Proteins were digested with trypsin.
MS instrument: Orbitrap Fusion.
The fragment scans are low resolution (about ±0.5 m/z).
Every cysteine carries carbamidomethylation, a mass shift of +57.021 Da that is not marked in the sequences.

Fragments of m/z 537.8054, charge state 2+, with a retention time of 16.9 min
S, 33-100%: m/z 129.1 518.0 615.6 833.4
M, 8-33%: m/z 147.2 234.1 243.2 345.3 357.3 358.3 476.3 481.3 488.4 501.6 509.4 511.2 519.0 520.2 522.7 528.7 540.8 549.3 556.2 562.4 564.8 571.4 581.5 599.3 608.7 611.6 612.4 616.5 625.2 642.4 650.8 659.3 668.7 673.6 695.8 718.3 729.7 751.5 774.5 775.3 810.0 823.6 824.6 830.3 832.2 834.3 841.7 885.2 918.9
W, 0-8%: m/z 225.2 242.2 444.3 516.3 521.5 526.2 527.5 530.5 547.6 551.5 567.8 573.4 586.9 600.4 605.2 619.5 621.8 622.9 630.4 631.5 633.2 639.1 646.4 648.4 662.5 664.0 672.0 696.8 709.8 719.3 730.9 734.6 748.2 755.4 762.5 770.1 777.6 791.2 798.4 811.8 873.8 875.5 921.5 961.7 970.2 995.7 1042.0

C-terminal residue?
Lysine, written K.

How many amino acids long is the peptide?
9 residues.

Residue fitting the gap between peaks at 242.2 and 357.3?
Measured gap 115.1 versus residue mass 115.0: a match to aspartate (D).

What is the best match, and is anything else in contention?
- LKDLEIESK, 99%

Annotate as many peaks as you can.
| m/z | ion |
|---|---|
| 129.1 | y1-H2O |
| 147.2 | y1 |
| 225.2 | b2-NH3 |
| 234.1 | y2 |
| 242.2 | b2 |
| 357.3 | b3 |
| 476.3 | y4 |
| 481.3 | y8++ |
| 528.7 | precursor-H2O++ |
| 599.3 | b5 |
| 605.2 | y5 |
| 718.3 | y6 |
| 719.3 | y6 iso1 |
| 823.6 | b7-H2O |
| 824.6 | b7-H2O iso1 |
| 833.4 | y7 |
| 834.3 | y7 iso1 |

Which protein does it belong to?
Small ribosomal subunit protein uS2 (rpsB, P57325), residues 114 to 122.

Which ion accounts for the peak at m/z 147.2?
The ion y1 accounts for m/z 147.2: the last residue (K), charge 1+.